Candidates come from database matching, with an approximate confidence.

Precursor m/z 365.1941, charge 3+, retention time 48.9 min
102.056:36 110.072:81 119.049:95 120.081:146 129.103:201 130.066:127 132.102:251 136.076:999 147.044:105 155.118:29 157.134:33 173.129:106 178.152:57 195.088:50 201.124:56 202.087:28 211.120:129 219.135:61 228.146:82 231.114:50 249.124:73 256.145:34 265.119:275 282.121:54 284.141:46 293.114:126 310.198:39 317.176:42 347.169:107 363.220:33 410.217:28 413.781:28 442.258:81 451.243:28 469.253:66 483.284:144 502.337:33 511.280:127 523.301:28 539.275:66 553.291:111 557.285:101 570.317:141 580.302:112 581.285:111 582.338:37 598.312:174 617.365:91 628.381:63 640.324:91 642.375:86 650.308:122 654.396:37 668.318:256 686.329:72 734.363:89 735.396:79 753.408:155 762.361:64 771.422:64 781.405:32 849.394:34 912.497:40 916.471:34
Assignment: YEFKGHSLL
Est. probability: 99%
Competing matches: n/a
Monoisotopic mass: 1092.5604 Da; Error: +0.1 ppm; Backbone bonds with an ion: 5 of 8; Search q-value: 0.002; Precursor neutral mass: 1092.560 Da; Stretches of unproven order: Y1-E2, K4-H6
Marked peaks: 102.06 E immonium, 110.07 H immonium, 120.08 F immonium, 132.10 y1, 136.08 Y immonium, 265.12 a2, 282.12 internal-GHS, 293.11 b2, 410.22 internal-KGHS, 654.40 y6, 734.36 a6, 762.36 b6, 849.39 b7, 912.50 y8-H2O

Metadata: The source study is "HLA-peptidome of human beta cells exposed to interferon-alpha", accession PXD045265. The sample was obtained from Homo sapiens. Recorded for this sample: strain: ECN90 beta-cell line; material: pancreatic beta cells; treatment: interferon-alpha; fraction: even HPLC fractions pool. Note that the peptides were measured with no protease digestion. Instrument used: Q Exactive HF.